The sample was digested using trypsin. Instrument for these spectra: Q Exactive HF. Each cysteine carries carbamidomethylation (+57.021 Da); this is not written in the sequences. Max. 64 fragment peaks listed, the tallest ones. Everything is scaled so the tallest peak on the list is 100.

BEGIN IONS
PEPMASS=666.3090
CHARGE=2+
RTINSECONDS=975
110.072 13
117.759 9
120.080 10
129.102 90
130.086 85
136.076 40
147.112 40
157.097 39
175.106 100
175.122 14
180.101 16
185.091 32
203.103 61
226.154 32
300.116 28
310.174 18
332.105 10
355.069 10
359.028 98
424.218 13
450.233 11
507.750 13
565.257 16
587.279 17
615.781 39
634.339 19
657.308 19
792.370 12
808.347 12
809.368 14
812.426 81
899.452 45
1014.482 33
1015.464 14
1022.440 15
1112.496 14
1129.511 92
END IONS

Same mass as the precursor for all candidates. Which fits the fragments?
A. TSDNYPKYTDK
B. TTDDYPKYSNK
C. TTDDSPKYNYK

C

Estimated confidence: 0.99
Assigned peaks:
- y(1)-H2O, 129.102
- y(1)-NH3, 130.086
- Imm-Y, 136.076
- y(1), 147.112
- a(2), 175.106
- b(2)-H2O, 185.091
- b(2), 203.103
- int PK, 226.154
- b(3)-H2O, 300.116
- y(2), 310.174
- int TDD, 332.105
- y(3), 424.218
- y(7)++, 450.233
- y(8)++, 507.750
- y(9)++, 565.257
- y(4), 587.279
- y(10)++, 615.781
- parent-H2O++, 657.308
- y(6), 812.426
- y(7), 899.452
- y(8), 1014.482
- b(9), 1022.440
- y(9)-NH3, 1112.496
- y(9), 1129.511